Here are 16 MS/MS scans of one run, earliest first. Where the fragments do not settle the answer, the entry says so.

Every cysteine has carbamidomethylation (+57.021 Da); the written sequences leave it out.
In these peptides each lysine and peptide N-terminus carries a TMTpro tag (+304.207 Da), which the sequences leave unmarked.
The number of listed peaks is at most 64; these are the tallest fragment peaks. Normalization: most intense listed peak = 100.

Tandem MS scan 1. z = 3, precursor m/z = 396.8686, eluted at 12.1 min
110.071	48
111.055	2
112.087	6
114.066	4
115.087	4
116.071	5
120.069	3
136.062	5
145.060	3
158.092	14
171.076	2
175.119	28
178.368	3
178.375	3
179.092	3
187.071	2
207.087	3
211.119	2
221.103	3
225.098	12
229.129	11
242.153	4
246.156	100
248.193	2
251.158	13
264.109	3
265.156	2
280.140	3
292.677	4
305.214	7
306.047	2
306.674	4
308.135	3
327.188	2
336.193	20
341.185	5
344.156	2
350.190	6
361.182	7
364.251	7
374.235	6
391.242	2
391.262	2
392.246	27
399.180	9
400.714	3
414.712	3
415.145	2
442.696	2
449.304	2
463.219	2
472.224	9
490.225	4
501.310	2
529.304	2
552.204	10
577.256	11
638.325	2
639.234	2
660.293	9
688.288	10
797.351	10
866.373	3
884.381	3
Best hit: SHT[Dehydrated]SEDAR (90%)
Assigned peaks:
mz,ion
175.119,y1
246.156,y2
361.182,y3
490.225,y4
577.256,y5
660.293,y6
797.351,y7
399.180,y7^2
392.246,b1
529.304,b2
265.156,b2^2
306.674,b3^2
350.190,b4^2
414.712,b5^2
472.224,b6^2
158.092,y1-NH3
229.129,y2-NH3
344.156,y3-NH3
341.185,b4-H2O^2
463.219,b6-H2O^2
364.251,a1
501.310,a2
171.076,internal T[Dehydrated]S
187.071,internal DA
221.103,internal HT[Dehydrated]
308.135,internal HT[Dehydrated]S
415.145,internal T[Dehydrated]SED
110.071,immonium H
112.087,immonium R-NH3
305.214,intact tag

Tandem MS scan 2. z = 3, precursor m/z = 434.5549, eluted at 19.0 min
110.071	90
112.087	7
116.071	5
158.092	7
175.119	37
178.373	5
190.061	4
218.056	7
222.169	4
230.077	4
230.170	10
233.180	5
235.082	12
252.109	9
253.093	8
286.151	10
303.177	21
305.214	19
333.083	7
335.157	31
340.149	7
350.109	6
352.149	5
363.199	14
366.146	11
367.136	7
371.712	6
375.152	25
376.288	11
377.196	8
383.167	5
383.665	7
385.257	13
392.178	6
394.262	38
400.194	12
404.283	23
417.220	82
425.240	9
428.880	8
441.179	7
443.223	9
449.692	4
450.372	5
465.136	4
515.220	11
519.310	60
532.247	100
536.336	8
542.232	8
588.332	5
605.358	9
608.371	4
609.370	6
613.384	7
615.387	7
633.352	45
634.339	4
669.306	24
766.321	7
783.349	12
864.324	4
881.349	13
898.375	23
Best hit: VDNHDNQR (99%)
Assigned peaks:
mz,ion
175.119,y1
303.177,y2
417.220,y3
532.247,y4
669.306,y5
335.157,y5^2
783.349,y6
392.178,y6^2
898.375,y7
449.692,y7^2
404.283,b1
519.310,b2
633.352,b3
443.223,b5^2
158.092,y1-NH3
286.151,y2-NH3
400.194,y3-NH3
515.220,y4-NH3
766.321,y6-NH3
383.665,y6-NH3^2
881.349,y7-NH3
441.179,y7-NH3^2
377.196,b4-NH3^2
376.288,a1
605.358,a3
428.880,prec-NH3^3
230.077,internal DN
252.109,internal NH
253.093,internal HD
367.136,internal DNH
110.071,immonium H
112.087,immonium R-NH3
305.214,intact tag

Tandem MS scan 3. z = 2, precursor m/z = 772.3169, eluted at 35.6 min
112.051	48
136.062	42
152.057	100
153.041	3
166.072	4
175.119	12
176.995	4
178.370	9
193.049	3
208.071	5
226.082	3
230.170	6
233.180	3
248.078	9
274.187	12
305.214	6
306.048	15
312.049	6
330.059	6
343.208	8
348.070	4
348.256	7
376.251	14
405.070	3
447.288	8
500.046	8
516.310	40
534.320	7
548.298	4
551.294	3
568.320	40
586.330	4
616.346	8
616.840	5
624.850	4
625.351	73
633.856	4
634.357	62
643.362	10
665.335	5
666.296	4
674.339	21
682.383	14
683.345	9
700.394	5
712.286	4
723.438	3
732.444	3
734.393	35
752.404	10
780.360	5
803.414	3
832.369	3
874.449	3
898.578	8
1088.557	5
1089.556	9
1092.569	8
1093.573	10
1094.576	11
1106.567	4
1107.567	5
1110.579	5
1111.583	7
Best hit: AAS[Phospho]PS[Phospho]PQS[Phospho]VR (99%)
Assigned peaks:
mz,ion
175.119,y1
274.187,y2
666.296,y5
376.251,b1
447.288,b2
343.208,y3-H3PO4
568.320,y5-H3PO4
832.369,y7-H3PO4
516.310,b3-H3PO4
780.360,b5-H3PO4
348.256,a1
305.214,intact tag

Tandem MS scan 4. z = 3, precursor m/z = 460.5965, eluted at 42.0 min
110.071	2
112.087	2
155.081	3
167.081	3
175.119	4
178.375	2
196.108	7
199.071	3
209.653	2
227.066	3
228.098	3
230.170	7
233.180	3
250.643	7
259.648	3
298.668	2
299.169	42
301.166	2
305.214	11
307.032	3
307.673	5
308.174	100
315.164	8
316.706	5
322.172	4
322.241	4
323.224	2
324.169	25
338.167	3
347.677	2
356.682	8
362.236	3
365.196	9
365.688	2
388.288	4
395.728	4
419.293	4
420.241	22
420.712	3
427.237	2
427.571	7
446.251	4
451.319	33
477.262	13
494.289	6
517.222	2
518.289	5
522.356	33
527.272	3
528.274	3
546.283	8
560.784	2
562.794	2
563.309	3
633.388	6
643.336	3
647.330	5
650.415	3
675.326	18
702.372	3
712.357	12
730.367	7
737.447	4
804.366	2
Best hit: DGS[Dehydrated]PSQAK (90%)
Assigned peaks:
mz,ion
451.319,y1
522.356,y2
650.415,y3
737.447,y4
420.241,b1
477.262,b2
546.283,b3
643.336,b4
730.367,b5
633.388,y3-NH3
528.274,b3-H2O
712.357,b5-H2O
518.289,a3
702.372,a5
305.214,intact tag

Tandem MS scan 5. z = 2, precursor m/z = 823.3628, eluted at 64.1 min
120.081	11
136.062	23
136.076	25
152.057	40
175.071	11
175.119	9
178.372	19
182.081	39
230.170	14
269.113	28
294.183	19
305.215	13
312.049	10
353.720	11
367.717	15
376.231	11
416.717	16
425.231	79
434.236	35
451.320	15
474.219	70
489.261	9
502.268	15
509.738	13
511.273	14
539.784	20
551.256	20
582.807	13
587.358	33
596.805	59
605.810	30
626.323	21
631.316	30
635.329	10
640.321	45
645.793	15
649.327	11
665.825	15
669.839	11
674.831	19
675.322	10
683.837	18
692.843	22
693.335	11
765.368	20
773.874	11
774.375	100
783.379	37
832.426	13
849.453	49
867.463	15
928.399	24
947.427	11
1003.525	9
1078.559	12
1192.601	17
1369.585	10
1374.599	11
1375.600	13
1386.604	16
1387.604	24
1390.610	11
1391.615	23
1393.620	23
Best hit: RGS[Phospho]FDATGNSSY (75%)
Assigned peaks:
mz,ion
182.081,y1
269.113,y2
947.427,b5
509.738,b6^2
645.793,b9^2
587.358,b3-H3PO4
849.453,b5-H3PO4
511.273,b7-H3PO4^2
551.256,b7-H2O^2
1078.559,b8-H3PO4
539.784,b8-H3PO4^2
1192.601,b9-H3PO4
596.805,b9-H3PO4^2
640.321,b10-H3PO4^2
683.837,b11-H3PO4^2
774.375,prec-H3PO4^2
120.081,immonium F
136.076,immonium Y
305.215,intact tag

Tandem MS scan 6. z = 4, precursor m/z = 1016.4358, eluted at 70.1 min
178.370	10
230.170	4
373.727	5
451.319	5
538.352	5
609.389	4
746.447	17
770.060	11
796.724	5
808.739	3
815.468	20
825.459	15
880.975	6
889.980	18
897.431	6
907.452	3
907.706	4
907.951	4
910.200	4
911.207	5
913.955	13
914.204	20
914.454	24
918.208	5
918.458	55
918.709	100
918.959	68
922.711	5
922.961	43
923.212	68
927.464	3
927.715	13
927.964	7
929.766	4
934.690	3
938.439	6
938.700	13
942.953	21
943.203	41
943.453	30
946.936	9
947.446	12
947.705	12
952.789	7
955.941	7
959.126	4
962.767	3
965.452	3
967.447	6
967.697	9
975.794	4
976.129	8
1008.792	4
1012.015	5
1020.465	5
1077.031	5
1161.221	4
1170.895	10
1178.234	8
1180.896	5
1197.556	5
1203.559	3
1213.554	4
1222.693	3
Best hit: GLRDS[Phospho]PS[Phospho]S[Phospho]S[Phospho]EDREEDEPSSRPVTSQTASK (70%)
Assigned peaks:
mz,ion
451.319,y1
538.352,y2
609.389,y3
1222.693,y9
825.459,y13^2
889.980,y14^2
1012.015,y16^2
770.060,y18^3
746.447,b4
373.727,b4^2
880.975,y14-H2O^2
815.468,b5-H3PO4

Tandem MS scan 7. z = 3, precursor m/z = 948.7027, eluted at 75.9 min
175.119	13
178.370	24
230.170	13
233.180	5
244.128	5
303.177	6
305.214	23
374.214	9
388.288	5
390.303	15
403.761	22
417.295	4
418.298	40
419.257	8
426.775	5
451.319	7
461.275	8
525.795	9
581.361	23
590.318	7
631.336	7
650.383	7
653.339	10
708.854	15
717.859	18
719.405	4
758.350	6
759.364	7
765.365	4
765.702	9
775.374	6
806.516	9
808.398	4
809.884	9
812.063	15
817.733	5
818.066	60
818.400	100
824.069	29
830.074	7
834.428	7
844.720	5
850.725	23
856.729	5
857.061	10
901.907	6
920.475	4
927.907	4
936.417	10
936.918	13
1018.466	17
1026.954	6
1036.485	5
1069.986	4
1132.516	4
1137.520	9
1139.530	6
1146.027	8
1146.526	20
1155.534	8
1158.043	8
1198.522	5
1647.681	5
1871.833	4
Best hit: IYS[Phospho]S[Phospho]DS[Phospho]DEGS[Phospho]EEDKAQR (98%)
Assigned peaks:
mz,ion
175.119,y1
303.177,y2
374.214,y3
806.516,y4
403.761,y4^2
461.275,y5^2
525.795,y6^2
590.318,y7^2
418.298,b1
581.361,b2
653.339,y9-H3PO4^2
717.859,y10-H3PO4^2
775.374,y11-H3PO4^2
650.383,b3-H3PO4
390.303,a1
305.214,intact tag

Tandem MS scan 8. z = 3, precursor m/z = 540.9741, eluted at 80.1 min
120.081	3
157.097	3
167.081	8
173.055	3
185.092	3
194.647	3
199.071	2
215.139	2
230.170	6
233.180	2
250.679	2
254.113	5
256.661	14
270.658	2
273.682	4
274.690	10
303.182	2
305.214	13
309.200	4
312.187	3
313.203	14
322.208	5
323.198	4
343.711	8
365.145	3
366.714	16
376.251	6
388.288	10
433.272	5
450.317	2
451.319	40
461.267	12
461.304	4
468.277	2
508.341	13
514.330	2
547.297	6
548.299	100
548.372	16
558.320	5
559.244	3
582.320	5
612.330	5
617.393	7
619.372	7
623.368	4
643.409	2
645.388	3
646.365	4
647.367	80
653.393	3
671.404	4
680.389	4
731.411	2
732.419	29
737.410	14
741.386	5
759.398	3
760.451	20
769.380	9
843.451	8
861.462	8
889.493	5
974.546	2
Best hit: AGDVLEDS[Dehydrated]PK (90%)
Assigned peaks:
mz,ion
451.319,y1
548.372,y2
274.690,y2^2
617.393,y3
309.200,y3^2
732.419,y4
366.714,y4^2
861.462,y5
974.546,y6
376.251,b1
433.272,b2
548.299,b3
647.367,b4
760.451,b5
889.493,b6
843.451,y5-H2O
619.372,a4
167.081,internal S[Dehydrated]P
173.055,internal GD
305.214,intact tag

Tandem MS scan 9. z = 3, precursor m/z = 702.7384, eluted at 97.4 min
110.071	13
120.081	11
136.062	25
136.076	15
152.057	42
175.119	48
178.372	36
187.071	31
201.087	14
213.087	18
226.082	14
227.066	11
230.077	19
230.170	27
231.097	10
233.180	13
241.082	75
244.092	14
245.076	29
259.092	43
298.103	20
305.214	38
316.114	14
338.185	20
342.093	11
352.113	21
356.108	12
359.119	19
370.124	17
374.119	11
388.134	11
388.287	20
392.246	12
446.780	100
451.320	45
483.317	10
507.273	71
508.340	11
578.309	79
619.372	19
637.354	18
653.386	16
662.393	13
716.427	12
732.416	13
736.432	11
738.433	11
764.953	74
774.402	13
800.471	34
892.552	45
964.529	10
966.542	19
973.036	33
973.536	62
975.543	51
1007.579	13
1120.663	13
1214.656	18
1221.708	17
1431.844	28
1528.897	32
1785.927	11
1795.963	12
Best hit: SDAPPLTLDGIKDR (99%)
Assigned peaks:
mz,ion
175.119,y1
892.552,y5
446.780,y5^2
1007.579,y6
1120.663,y7
1221.708,y8
1431.844,y10
716.427,y10^2
1528.897,y11
764.953,y11^2
800.471,y12^2
392.246,b1
507.273,b2
578.309,b3
1214.656,b9
966.542,b13^2
637.354,internal PPLTLD
305.214,intact tag

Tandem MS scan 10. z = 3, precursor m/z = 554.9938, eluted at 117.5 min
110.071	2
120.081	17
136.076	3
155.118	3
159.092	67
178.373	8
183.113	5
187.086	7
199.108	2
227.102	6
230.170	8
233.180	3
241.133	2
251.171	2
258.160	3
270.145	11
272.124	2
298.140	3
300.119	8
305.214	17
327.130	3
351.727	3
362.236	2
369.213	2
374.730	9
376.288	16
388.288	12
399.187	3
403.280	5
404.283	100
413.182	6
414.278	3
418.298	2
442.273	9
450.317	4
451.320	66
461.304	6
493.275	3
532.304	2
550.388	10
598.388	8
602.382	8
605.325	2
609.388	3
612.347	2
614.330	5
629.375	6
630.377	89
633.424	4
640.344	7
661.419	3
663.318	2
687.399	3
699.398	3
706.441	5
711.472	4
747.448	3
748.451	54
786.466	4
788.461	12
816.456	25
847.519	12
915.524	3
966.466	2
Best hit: VPEWVDT[Dehydrated]VK (85%) or VPEWVD[Dehydrated]TVK (5%)
The doubt is over which residue is modified.
Assigned peaks, assuming the first:
mz,ion
451.320,y1
550.388,y2
633.424,y3
748.451,y4
374.730,y4^2
847.519,y5
404.283,b1
630.377,b3
816.456,b4
915.524,b5
376.288,a1
602.382,a3
788.461,a4
155.118,internal T[Dehydrated]V-CO
183.113,internal T[Dehydrated]V
199.108,internal PE-CO
227.102,internal PE
298.140,internal VDT[Dehydrated]
413.182,internal PEW
159.092,immonium W
305.214,intact tag

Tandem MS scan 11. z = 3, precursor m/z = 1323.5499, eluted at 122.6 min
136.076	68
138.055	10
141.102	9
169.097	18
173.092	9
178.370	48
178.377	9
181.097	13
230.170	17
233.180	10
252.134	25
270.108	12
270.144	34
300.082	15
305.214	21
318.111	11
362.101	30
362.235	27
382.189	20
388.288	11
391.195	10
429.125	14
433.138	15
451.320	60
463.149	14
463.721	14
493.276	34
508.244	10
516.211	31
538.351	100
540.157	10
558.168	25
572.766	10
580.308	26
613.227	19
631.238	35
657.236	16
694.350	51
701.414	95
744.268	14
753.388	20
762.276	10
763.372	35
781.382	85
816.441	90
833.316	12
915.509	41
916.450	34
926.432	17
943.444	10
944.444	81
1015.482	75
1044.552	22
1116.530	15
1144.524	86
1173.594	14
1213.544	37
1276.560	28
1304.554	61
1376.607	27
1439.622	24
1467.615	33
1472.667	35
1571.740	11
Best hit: GMSNSYAECYPATMDDMAVDS[Phospho]DEEVDYSK (98%)
Assigned peaks:
mz,ion
451.320,y1
538.351,y2
701.414,y3
816.441,y4
915.509,y5
1044.552,y6
1173.594,y7
362.235,b1
493.276,b2
580.308,b3
694.350,b4
781.382,b5
944.444,b6
1015.482,b7
1144.524,b8
1304.554,b9
1467.615,b10
1472.667,y10-H3PO4
1571.740,y11-H3PO4
763.372,b5-H2O
926.432,b6-H2O
753.388,a5
916.450,a6
1116.530,a8
1276.560,a9
1439.622,a10
141.102,internal PA-CO
169.097,internal PA
173.092,internal AT
252.134,internal PAT-H2O
270.144,internal PAT
318.111,internal DMA
362.101,internal MDD
433.138,internal DDMA
463.149,internal TMDD
516.211,internal PATMD
631.238,internal PATMDD
136.076,immonium Y
305.214,intact tag

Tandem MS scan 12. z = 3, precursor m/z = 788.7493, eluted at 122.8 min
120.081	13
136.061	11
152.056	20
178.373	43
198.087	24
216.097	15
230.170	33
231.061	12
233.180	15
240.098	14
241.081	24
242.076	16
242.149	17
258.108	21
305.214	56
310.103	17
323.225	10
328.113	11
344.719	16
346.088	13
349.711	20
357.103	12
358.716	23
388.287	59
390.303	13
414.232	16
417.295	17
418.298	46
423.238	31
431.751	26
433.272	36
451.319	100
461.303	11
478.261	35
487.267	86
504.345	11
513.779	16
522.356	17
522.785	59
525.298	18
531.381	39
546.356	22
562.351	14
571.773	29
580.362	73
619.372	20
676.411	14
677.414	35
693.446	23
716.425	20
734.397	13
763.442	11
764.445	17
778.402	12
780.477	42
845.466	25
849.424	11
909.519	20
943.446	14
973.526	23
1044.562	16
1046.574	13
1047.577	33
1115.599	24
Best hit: QLS[Phospho]TEQAALQESLEK at M+1 (85%) or QLST[Phospho]EQAALQESLEK at M+1 (10%)
The doubt is over which residue is modified.
Assigned peaks, assuming the first:
mz,ion
451.319,y1
580.362,y2
693.446,y3
780.477,y4
909.519,y5
433.272,b1
546.356,b2
943.446,b5
562.351,y2-H2O
716.425,b4-H3PO4
845.466,b5-H3PO4
973.526,b6-H3PO4
1044.562,b7-H3PO4
1115.599,b8-H3PO4
305.214,intact tag

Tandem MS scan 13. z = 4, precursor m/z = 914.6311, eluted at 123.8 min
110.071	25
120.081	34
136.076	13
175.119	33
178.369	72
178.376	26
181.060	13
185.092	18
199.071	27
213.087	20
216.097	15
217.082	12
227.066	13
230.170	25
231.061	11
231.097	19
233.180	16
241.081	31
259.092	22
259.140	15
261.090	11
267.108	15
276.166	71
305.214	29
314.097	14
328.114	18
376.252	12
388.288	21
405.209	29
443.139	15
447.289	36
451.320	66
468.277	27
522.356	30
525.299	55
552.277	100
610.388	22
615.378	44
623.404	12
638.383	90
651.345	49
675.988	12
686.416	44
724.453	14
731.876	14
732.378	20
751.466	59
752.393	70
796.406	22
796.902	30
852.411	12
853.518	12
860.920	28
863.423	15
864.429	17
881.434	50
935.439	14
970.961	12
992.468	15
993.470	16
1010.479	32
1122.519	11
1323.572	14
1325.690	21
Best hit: YGLLTNTEEHEEM[Oxidation]AS[Phospho]QDS[Phospho]EEETVFETR at M+1 (99%)
Assigned peaks:
mz,ion
175.119,y1
276.166,y2
405.209,y3
552.277,y4
651.345,y5
752.393,y6
881.434,y7
1010.479,y8
468.277,b1
525.299,b2
638.383,b3
751.466,b4
1325.690,b9
731.876,b10^2
796.406,b11^2
860.920,b12^2
259.140,y2-NH3
863.423,y7-H2O
992.468,y8-H2O
1323.572,y11-H3PO4
852.411,b12-NH3^2
610.388,a3
213.087,internal TE-H2O
216.097,internal TN
231.097,internal TE
241.081,internal EE-H2O
259.092,internal EE
267.108,internal EH
110.071,immonium H
120.081,immonium F
136.076,immonium Y
305.214,intact tag
732.378,b10^2+i
796.902,b11^2+i
864.429,y7-H2O+i
993.470,y8-H2O+i

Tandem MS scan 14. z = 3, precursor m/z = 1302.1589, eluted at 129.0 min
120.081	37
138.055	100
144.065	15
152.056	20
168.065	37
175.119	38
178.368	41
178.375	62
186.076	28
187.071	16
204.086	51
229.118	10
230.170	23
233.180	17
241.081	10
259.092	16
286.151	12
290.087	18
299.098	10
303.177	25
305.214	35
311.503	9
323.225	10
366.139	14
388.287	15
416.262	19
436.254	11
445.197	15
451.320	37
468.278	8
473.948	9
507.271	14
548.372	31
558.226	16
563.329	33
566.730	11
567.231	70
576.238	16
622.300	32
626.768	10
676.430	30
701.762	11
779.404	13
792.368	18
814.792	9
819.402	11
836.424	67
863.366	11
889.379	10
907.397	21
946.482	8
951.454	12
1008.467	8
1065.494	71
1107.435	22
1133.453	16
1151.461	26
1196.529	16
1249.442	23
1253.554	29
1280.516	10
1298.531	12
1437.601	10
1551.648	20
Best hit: SDDTS[Phospho]DEDFVEEAGEEDGGS[Phospho]DGMGGDGSEFLQR at M+1 (65%) or SDDT[Phospho]SDEDFVEEAGEEDGGS[Phospho]DGMGGDGSEFLQR at M+1 (30%)
The doubt is over which residue is modified.
Assigned peaks, assuming the first:
mz,ion
175.119,y1
303.177,y2
416.262,y3
563.329,y4
779.404,y6
836.424,y7
951.454,y8
1008.467,y9
1065.494,y10
1196.529,y11
1253.554,y12
507.271,b2
622.300,b3
1249.442,b8
286.151,y2-NH3
819.402,y7-NH3
1437.601,y14-H3PO4
1551.648,y16-H3PO4
792.368,b5-H3PO4
907.397,b6-H3PO4
1151.461,b8-H3PO4
1298.531,b9-H3PO4
120.081,immonium F
305.214,intact tag

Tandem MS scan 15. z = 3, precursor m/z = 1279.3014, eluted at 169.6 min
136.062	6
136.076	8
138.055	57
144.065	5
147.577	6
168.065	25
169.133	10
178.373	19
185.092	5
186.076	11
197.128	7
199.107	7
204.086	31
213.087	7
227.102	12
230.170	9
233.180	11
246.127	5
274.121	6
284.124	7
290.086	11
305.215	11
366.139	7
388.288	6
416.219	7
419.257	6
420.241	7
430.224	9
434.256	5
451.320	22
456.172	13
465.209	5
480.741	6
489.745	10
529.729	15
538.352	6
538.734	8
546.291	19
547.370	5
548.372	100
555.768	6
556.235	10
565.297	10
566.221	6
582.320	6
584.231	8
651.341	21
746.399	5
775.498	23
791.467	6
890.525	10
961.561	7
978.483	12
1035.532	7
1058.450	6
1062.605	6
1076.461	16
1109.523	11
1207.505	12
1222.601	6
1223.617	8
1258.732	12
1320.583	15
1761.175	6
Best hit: NYS[Phospho]PTEMICISSLLPEGGDGAPVTAN[Deamidated]GGLPK at M+1 (90%)
Assigned peaks:
mz,ion
451.320,y1
548.372,y2
775.498,y5
890.525,y6
961.561,y7
1062.605,y8
1258.732,y10
419.257,b1
582.320,b2
1076.461,b6
1207.505,b7
1320.583,b8
565.297,b2-NH3
651.341,b3-H3PO4
978.483,b6-H3PO4
1058.450,b6-H2O
1109.523,b7-H3PO4
1222.601,b8-H3PO4
169.133,internal PV-CO
197.128,internal PV
199.107,internal PT
227.102,internal PE
246.127,internal IC-CO
274.121,internal IC
284.124,internal PEG
456.172,internal PEGGD
136.076,immonium Y
305.215,intact tag

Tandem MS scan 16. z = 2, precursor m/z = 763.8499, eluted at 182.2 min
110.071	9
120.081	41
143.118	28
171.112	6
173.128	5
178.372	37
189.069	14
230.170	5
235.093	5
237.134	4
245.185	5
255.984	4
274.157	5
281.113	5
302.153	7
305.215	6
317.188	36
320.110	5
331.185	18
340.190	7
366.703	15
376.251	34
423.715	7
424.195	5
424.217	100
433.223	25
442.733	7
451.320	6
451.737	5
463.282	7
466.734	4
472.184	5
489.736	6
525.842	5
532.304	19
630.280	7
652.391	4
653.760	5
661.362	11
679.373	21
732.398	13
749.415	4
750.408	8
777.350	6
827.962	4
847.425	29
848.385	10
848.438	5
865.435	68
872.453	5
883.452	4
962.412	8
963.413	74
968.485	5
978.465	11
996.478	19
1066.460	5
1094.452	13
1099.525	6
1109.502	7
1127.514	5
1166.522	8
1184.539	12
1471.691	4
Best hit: ASS[Phospho]FADMMGIL (98%)
Assigned peaks:
mz,ion
245.185,y2
376.251,b1
463.282,b2
630.280,b3
777.350,b4
848.385,b5
963.413,b6
1094.452,b7
532.304,b3-H3PO4
679.373,b4-H3PO4
750.408,b5-H3PO4
865.435,b6-H3PO4
996.478,b7-H3PO4
1127.514,b8-H3PO4
1184.539,b9-H3PO4
1066.460,a7
302.153,internal MGI
320.110,internal MMG
120.081,immonium F
305.215,intact tag

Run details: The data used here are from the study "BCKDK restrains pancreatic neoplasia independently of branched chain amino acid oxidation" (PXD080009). The sample was taken from Mus musculus. Mouse pancreas tissue from a KRAS G12D PanIN model was analysed to study the role of BCKDK and BCKDH complex loss in pancreatic neoplasia. Phosphopeptides were enriched and quantified with TMT 16-plex labelling. Experimental condition: material: pancreas tissue; extract: phosphopeptide enrichment (Fe-NTA). Digestion was done with trypsin. MS2 spectra: HCD, acquired on Orbitrap Fusion Lumos.